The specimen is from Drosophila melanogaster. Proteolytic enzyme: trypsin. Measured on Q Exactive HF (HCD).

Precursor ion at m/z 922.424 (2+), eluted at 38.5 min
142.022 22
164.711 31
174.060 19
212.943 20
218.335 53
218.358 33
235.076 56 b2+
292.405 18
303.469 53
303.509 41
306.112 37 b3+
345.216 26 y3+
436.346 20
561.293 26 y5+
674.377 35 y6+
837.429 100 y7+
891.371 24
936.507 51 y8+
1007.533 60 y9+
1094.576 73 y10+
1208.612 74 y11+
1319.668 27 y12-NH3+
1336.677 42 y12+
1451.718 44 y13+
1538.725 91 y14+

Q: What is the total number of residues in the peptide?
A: 17 residues.

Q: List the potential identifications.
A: M(+15.99)SASDQNSAVYLTDTPK
Chance of being right: 99%

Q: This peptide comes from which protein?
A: Tryptophan--tRNA ligase, cytoplasmic (TrpRS, Q0KI98), residues 310 to 326.